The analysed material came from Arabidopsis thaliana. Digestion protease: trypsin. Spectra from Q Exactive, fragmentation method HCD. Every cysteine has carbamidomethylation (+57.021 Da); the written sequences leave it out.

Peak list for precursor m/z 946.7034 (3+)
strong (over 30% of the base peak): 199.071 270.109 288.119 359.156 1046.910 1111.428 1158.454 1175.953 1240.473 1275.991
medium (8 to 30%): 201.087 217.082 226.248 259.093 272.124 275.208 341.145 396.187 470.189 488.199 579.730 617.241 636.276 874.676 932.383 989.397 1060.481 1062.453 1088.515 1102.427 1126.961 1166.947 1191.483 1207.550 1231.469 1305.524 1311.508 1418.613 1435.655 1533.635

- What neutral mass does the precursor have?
  The value is 2837.088 Da, the product of (m/z − 1.00728) and 3.

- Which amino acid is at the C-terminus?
  Lysine, written K.

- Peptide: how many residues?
  A total of 24 residues.

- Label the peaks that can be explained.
  275.208 y2 +KK; 1158.454 y9; 579.730 y9++; 1305.524 y10 +F; 1418.613 y11 +L; 1533.635 y12 +D; 989.397 y16++; 1046.910 y17++ +D; 1111.428 y18++ +E; 1175.953 y19++ +E; 1240.473 y20++ +E; 1275.991 y21++ +A; 1311.508 y22++ +A; 874.676 y22+++; 217.082 b2 +DT; 288.119 b3 +A; 359.156 b4 +A; 488.199 b5 +E; 617.241 b6 +E; 1060.481 y9-H3PO4; 1207.550 y10-H3PO4; 1435.655 y12-H3PO4; 1102.427 y18-H2O++; 1126.961 y19-H3PO4++; 1166.947 y19-H2O++; 1191.483 y20-H3PO4++; 1231.469 y20-H2O++; 199.071 b2-H2O; 270.109 b3-H2O; 341.145 b4-H2O; 470.189 b5-H2O; 201.087 internal-AE; 259.093 internal-EE; 272.124 internal-AAE

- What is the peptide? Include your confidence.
  DTAAEEEDDDDVDLFGEET(ph)EEEKK (very high)